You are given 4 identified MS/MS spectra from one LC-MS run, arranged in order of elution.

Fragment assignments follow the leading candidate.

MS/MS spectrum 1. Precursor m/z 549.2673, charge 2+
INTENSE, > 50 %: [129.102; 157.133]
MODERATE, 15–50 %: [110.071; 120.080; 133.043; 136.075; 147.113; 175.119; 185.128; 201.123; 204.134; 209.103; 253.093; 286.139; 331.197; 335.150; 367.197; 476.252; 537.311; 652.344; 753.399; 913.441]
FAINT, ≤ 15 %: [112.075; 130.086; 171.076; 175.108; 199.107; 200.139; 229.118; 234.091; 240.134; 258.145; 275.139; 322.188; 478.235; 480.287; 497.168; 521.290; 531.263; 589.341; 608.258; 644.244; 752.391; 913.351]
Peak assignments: 129.102 = y(1)-H2O+; 130.086 = y(1)-NH3+; 133.043 = immonium C(cam); 136.075 = immonium Y; 147.113 = y(1)+; 157.133 = a(2)+; 185.128 = b(2)+; 204.134 = y(2)+; 286.139 = internal N[Deamidated]GL; 367.197 = y(3)+
Best match: AIC[Carbamidomethyl]TN[Deamidated]GLYGK (confidence 98%)

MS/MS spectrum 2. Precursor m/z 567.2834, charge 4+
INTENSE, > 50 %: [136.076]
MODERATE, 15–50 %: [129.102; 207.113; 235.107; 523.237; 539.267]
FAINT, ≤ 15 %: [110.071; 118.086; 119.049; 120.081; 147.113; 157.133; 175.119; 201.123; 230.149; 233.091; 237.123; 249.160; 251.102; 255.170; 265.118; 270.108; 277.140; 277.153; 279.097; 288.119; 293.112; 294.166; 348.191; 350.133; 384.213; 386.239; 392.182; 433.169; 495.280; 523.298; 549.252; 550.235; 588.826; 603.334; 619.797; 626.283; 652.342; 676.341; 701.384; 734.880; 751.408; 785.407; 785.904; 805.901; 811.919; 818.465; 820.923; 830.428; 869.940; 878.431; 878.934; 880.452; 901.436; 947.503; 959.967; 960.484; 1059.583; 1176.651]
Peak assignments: 118.086 = y(1)+; 136.076 = immonium Y; 207.113 = a(2)+; 230.149 = internal TK; 235.107 = b(2)+; 237.123 = internal TY-CO; 249.160 = internal LY-CO; 251.102 = internal YD-CO; 265.118 = internal TY; 270.108 = internal DAT-H2O; 277.153 = internal LY; 279.097 = internal YD; 288.119 = internal DAT; 293.112 = internal YE; 348.191 = b(3)+; 350.133 = internal YDA; 386.239 = internal KKE; 392.182 = internal LYD; 588.826 = y(10)++; 603.334 = y(5)+; 626.283 = b(5)+; 734.880 = y(12)++; 785.407 = y(13)++; 785.904 = y(13)++ iso1; 811.919 = y(14)-H2O++; 818.465 = y(7)+; 820.923 = y(14)++; 878.431 = y(15)++; 878.934 = y(15)++ iso1; 947.503 = y(8)+; 959.967 = y(16)++; 1176.651 = y(10)+
Best match: YALYDATYETKESKKEDLV (confidence 99%)

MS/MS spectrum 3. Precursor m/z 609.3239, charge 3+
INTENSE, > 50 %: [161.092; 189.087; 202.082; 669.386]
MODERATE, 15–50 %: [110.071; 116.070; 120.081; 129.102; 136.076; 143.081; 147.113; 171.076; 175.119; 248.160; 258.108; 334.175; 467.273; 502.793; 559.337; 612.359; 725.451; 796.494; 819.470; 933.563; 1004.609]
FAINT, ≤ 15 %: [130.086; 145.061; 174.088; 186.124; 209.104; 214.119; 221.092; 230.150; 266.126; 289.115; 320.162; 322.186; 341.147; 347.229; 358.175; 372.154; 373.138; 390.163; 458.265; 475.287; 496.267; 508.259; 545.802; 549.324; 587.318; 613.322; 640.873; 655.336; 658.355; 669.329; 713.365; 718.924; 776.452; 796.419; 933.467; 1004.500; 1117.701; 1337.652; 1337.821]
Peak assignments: 110.071 = immonium H; 116.070 = y(2)-NH3++; 129.102 = y(1)-H2O+; 130.086 = y(1)-NH3+; 136.076 = immonium Y; 147.113 = y(1)+; 161.092 = a(2)+; 171.076 = b(2)-H2O+; 174.088 = internal SN-CO; 186.124 = internal NV-CO; 189.087 = b(2)+; 202.082 = internal SN; 209.104 = internal AH; 214.119 = internal NV; 221.092 = internal GY; 230.150 = y(2)-H2O+; 248.160 = y(2)+; 258.108 = b(3)-H2O+; 266.126 = internal HQ; 289.115 = internal SSN; 320.162 = internal VGY; 322.186 = internal LAH; 334.175 = internal GYL; 347.229 = y(3)+; 358.175 = internal SNVG; 372.154 = b(4)-H2O+; 373.138 = b(4)-NH3+; 390.163 = b(4)+; 458.265 = y(4)-NH3+; 467.273 = y(8)++; 475.287 = y(4)+; 502.793 = y(9)++
Best match: TSSNVGYLAHAIHQVTK (confidence 99%)

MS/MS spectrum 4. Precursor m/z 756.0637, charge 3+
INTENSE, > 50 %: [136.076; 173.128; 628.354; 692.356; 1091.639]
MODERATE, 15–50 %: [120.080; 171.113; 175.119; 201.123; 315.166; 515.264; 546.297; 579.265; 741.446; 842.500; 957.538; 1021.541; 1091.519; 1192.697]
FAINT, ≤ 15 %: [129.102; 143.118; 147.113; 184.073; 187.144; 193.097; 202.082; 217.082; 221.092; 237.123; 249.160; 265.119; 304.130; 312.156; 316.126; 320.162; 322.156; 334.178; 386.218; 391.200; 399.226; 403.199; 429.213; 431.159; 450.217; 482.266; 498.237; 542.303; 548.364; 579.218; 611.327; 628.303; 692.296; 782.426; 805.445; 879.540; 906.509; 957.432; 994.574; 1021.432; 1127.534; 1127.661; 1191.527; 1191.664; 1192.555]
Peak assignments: 136.076 = immonium Y; 173.128 = a(2)+; 175.119 = y(1)+; 201.123 = b(2)+; 315.166 = b(3)+; 316.126 = internal NSN; 322.156 = y(2)+; 334.178 = internal LGY; 386.218 = y(3)-CH4SO+; 391.200 = internal GYIG; 399.226 = internal IGID; 429.213 = internal INSN; 450.217 = y(3)+; 498.237 = b(5)-H2O+; 579.265 = y(4)+
Best match: SINSNLLGYIGIDTIIEQM[Oxidation]R (confidence 90%)

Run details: The sample comes from Homo sapiens. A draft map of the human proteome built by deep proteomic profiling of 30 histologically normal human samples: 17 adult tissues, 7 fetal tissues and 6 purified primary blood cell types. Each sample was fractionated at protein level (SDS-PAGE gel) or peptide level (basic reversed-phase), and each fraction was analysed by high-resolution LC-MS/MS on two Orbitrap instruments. Experimental condition: clinical group: histologically normal; time: adult; material: frontal cortex; extract: basic reversed-phase peptide fractionation; method: basic reversed-phase fractionation, LTQ Orbitrap Elite; fraction: 23. Acquired with HCD fragmentation.